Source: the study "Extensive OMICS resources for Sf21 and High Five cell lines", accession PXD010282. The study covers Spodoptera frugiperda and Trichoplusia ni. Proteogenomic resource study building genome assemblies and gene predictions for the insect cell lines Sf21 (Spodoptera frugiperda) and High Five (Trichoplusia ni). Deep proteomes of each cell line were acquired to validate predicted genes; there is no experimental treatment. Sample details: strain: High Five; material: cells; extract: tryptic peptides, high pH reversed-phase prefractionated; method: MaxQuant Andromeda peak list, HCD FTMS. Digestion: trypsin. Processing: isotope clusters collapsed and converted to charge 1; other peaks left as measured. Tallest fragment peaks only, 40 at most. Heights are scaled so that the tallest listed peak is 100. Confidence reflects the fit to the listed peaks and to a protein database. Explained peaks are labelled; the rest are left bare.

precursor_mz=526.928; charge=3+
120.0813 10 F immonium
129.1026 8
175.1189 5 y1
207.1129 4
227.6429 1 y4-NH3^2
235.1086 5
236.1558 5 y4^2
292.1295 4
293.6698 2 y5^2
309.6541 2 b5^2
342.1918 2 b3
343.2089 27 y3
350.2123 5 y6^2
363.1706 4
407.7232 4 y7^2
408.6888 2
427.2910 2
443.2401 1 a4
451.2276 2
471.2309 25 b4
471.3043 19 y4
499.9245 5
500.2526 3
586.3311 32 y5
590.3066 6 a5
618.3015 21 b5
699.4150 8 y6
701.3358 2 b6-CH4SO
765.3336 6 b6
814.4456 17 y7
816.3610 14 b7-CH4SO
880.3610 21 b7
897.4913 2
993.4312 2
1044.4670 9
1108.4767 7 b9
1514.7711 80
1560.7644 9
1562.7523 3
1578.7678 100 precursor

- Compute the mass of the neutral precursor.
  Taking the proton mass 1.00728 off the m/z and then multiplying by 3 gives 1577.762 Da.

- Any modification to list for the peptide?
  Yes, the peptide has oxidation on M6.

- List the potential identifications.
  RANEFM[Oxidation]DLDKPAR, 99%

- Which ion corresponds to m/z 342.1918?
  The peak at m/z 342.1918 comes from b3, that is, the first 3 residues (RAN), charge 1+.

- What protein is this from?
  Eukaryotic translation initiation factor 3 subunit A (LOC118274470, A0A9R0DT39, Spodoptera frugiperda), residues 14 to 26 (shared; other genes: 2).

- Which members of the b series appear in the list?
  b3, b4, b5, b6, b7 and b9.

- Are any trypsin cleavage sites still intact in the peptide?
  1 missed, following R1.